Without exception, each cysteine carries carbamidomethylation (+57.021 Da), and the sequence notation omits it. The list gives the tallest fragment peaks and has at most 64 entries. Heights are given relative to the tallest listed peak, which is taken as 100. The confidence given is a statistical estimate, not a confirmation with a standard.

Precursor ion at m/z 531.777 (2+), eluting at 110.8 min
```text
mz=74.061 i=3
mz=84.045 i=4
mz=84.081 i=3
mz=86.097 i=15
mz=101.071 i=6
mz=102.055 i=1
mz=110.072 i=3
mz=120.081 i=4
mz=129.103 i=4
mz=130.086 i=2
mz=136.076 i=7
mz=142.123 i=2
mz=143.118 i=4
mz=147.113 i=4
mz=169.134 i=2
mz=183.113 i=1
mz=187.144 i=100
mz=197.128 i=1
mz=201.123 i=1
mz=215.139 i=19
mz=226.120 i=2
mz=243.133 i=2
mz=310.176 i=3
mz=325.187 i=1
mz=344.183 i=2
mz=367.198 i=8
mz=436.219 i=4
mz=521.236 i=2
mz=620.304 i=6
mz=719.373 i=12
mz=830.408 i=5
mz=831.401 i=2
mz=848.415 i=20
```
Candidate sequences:
#1 TLEVN[Ammonia-loss]GVGYK 70%
Precursor neutral mass: 1061.539 Da
Labelled peaks: 147.113 (y1), 310.176 (y2), 367.198 (y3), 620.304 (y6), 719.373 (y7), 848.415 (y8), 215.139 (b2), 344.183 (b3), 129.103 (y1-H2O), 130.086 (y1-NH3), 830.408 (y8-H2O), 197.128 (b2-H2O), 74.061 (a1), 187.144 (a2), 243.133 (internal LE), 84.045 (imm(E-H2O)), 84.081 (imm(K-NH3)), 86.097 (imm(L/I)), 102.055 (imm(E)), 136.076 (imm(Y))

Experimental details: Digestion: trypsin.